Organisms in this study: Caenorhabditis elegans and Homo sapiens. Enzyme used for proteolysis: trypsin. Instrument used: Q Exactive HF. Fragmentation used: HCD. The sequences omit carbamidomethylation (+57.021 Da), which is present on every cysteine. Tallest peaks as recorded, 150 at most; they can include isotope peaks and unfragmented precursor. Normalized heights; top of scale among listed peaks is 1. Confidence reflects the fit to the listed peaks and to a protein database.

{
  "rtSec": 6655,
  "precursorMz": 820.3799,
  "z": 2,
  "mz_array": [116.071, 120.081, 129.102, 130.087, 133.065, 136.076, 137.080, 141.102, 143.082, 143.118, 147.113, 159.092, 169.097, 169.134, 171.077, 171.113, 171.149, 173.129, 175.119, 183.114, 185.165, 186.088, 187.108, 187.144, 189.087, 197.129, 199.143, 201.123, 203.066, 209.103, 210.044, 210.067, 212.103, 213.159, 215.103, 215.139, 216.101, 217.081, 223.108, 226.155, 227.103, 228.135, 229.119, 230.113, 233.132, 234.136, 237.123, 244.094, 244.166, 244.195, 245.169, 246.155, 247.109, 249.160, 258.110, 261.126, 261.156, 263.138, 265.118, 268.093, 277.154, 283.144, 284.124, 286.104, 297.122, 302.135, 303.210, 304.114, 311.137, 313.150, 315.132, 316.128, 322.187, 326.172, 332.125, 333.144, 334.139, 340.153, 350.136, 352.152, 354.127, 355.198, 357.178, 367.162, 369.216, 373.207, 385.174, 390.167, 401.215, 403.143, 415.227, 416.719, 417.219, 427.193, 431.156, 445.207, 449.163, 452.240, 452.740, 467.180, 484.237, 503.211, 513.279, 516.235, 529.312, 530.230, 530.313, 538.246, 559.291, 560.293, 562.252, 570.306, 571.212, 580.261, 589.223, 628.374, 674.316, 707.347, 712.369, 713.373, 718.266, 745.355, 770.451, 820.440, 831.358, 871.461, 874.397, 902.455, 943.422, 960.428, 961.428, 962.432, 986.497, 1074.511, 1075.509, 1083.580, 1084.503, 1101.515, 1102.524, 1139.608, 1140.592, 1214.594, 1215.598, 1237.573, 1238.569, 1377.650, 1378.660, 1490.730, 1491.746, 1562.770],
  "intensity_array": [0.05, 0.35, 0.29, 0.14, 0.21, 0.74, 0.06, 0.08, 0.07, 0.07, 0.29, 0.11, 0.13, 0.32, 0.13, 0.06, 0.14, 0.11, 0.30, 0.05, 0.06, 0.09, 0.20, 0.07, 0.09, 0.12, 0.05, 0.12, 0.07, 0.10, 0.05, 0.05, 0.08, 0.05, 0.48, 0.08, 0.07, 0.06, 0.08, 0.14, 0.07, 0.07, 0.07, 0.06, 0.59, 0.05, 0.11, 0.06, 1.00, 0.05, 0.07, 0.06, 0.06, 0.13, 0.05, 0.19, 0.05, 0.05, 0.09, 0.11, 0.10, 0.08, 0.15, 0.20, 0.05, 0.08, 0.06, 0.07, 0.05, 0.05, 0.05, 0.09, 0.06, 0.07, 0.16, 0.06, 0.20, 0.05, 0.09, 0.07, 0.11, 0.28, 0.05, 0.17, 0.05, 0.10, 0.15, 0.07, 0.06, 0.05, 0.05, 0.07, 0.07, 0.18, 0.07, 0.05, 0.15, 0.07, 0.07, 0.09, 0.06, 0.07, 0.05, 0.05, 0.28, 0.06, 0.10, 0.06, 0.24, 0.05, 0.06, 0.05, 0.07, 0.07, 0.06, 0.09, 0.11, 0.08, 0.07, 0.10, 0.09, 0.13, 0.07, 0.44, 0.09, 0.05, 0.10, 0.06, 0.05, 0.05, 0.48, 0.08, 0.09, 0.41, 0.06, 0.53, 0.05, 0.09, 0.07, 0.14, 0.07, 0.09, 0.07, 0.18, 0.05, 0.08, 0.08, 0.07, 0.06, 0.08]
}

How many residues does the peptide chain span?
Peptide length = 14 residues.

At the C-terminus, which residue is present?
K, lysine.

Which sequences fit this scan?
1. VDSTYLSEAN[+0.9840]WEPK (secure)

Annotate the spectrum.
y1+ 147.113
y2+ 244.166
y3+ 373.207
y4+ 559.291
y5+ 674.316
y6+ 745.355
y7+ 874.397
y8+ 961.428
y9+ 1074.511
y10+ 1237.573
b2+ 215.103
b3+ 302.135
y1-H2O+ 129.102
y1-NH3+ 130.087
y2-H2O+ 226.155
y3-H2O+ 355.198
y8-H2O+ 943.422
b3-H2O+ 284.124
b4-H2O+ 385.174
a2+ 187.108
internal-DST-H2O 286.104
internal-DST 304.114
internal-STY-H2O 334.139
internal-STY 352.152
internal-N[+0.9840]WE 431.156
internal-DSTY 467.180
immonium Y 136.076
immonium W 159.092
immonium Y iso1 137.080
y2+ iso1 245.169
y4+ iso1 560.293
y8+ iso1 962.432
y9+ iso1 1075.509
y10+ iso1 1238.569

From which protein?
PERMeable eggshell (perm-4, O44144, Caenorhabditis elegans), residues 189 to 202.